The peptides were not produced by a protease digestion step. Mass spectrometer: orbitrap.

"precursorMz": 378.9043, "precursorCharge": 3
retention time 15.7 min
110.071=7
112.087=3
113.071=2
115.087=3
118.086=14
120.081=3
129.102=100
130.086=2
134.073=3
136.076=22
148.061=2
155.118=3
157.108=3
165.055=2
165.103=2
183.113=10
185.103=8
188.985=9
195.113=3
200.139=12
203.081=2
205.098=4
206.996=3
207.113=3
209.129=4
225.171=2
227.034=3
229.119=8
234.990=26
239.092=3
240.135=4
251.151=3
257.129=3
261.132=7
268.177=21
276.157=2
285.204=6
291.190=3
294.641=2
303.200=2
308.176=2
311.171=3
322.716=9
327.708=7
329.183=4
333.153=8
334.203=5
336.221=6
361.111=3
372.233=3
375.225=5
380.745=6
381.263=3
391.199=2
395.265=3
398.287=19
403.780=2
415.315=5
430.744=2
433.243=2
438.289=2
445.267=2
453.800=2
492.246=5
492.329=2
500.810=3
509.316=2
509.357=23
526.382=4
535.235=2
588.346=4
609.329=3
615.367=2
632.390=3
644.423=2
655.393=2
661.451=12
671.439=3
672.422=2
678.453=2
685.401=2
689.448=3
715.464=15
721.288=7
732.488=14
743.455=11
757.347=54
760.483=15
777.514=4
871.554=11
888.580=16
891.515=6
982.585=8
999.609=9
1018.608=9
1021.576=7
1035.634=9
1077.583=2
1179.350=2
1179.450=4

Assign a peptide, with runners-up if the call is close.
KRIKYAKEV
Confidence: 99%

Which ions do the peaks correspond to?
b4-NH3+ 509.357 | Imm-Y 136.076 | b2-NH3+ 268.177 | b3+ 398.287 | b7+ 888.580 | b6+ 760.483 | y1+ 118.086 | a6+ 732.488 | a5+ 661.451 | b7-NH3+ 871.554 | b6-NH3+ 743.455 | b8-H2O+ 999.609 | y2-H2O+ 229.119 | b5-H2O++ 336.221 | b6++ 380.745 | b2+ 285.204 | internal YAKE 492.246 | y3+ 375.225 | internal AKE 329.183 | b4+ 526.382 | b5+ 689.448 | b3-NH3+ 381.263 | b6-NH3++ 372.233 | Imm-R-NH3 112.087 | y5+ 609.329 | b5-H2O+ 671.439 | internal AKE-H2O 311.171 | b5-NH3+ 672.422 | b8++ 509.316

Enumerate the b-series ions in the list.
b2, b3, b4, b5, b6, b7 and b8.